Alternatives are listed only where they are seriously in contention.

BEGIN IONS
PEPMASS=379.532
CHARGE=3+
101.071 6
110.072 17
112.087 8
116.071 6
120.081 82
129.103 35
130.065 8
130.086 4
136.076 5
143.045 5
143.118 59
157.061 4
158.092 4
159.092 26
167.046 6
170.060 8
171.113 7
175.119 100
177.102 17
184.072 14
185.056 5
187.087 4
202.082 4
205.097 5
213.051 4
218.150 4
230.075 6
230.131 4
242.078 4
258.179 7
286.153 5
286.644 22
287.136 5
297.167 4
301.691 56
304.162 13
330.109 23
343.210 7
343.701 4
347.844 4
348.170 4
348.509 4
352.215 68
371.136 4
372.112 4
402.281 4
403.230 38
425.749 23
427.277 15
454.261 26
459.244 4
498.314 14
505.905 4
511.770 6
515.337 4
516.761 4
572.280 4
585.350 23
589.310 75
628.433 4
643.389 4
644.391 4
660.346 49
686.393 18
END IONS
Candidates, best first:
* NDGFTSALRR: very high
PTMs: none | Chemical formula: C47H77N17O16 | Share of listed intensity explained: 49% | Backbone bonds with an ion: 7 of 9 | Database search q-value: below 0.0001 | Stretches of unproven order: A7-R9
Peak annotations: y(1) (175.119), y(4) (515.337), y(4)++ (258.179), y(5)++ (301.691), y(6)++ (352.215), y(7)++ (425.749), y(8)++ (454.261), y(9)++ (511.770), b(2) (230.075), y(1)-NH3 (158.092), y(3)-NH3 (427.277), y(4)-NH3 (498.314), y(5)-NH3 (585.350), y(6)-NH3 (686.393), y(6)-H2O++ (343.210), y(6)-NH3++ (343.701), b(2)-NH3 (213.051), a(2) (202.082), internal GF-CO (177.102), internal GF (205.097), immonium R-NH3 (112.087), immonium F (120.081)

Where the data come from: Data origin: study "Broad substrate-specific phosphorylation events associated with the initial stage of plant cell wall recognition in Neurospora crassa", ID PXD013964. Taxonomy: Neurospora crassa. The sample: strain: FGSC 2489; genotype: wild type; medium: Vogel's salts, pre-grown on 2% sucrose; treatment: D-galacturonic acid + L-rhamnose; dose: 1 mM each; time: 2 minute. The proteins underwent trypsin digestion. Tandem mass spectra were obtained on Q Exactive.